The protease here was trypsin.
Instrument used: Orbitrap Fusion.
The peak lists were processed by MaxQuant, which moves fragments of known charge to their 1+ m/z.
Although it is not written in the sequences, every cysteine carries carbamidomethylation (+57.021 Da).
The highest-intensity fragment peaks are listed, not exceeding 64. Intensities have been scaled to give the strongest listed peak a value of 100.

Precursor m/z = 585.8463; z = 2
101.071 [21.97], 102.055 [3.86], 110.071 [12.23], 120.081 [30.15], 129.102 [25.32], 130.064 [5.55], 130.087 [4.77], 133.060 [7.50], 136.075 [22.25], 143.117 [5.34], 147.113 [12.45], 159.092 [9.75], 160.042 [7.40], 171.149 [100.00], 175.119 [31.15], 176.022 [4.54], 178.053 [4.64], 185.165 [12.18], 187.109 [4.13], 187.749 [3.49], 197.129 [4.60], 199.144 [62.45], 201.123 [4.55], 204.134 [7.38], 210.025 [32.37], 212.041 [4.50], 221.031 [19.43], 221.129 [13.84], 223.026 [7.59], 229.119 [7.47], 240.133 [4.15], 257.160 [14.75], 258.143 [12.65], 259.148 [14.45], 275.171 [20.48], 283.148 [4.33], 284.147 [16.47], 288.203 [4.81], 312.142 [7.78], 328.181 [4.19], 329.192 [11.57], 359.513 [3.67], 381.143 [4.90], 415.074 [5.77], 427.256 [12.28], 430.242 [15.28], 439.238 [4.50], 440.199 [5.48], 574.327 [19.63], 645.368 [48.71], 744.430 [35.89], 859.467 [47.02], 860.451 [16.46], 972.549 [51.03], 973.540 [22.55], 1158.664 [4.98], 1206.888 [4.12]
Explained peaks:
171.15,a2
199.14,b2
972.55,y9
645.37,y6
859.47,y8
744.43,y7
175.12,y1
101.07,imm Q
574.33,y5
258.14,int. VAS
427.26,b4
229.12,int. ID
288.20,y2
201.12,int. ID-CO
240.13,int. VAS-H2O
Plausible peptides:
1. VVIDVASQAIR (99%)
PTMs: none
Elemental formula: C51H91N15O16
Calculated mass: 1169.6768 Da
Precursor error: +1.0 ppm
Share of listed intensity explained: 51%
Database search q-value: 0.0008
Measured neutral mass: 1169.678 Da
Residues the ladder does not order: S7-A9